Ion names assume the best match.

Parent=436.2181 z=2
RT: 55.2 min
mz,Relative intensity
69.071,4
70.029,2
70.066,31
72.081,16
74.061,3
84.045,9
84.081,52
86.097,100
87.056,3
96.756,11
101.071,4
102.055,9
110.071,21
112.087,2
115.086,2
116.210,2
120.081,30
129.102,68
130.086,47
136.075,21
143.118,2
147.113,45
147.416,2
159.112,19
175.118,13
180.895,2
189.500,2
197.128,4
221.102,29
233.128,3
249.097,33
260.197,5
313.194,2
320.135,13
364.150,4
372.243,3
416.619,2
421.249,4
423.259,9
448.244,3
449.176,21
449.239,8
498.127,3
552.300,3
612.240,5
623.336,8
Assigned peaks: 147.113 y1, 260.197 y2, 423.259 y3, 552.300 y4, 623.336 y5, 249.097 b2, 320.135 b3, 449.176 b4, 612.240 b5, 129.102 y1-H2O, 130.086 y1-NH3, 84.045 a1, 221.102 a2, 364.150 int(AEY), 84.081 imm. K-NH3, 86.097 imm. L/I, 101.071 imm. Q, 102.055 imm. E, 110.071 imm. H, 136.075 imm. Y
Candidate sequences: {"[Gln->pyro-Glu]-QHAEYIK": "99%"}
Modifications: cyclisation to pyroglutamate on the N-terminus; Elemental formula: C40H58N10O12; Mass error: -2.2 ppm; Explained intensity: 74%; Precursor neutral mass: 870.422 Da; Order not fixed by the main ion series: Q1-H2

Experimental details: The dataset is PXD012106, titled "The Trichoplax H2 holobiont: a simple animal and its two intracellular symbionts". Origin (species): Trichoplax sp. H2. Sample details: material: whole animals. The digesting enzyme was trypsin. Fragmentation was carried out by HCD, with Q Exactive as the instrument.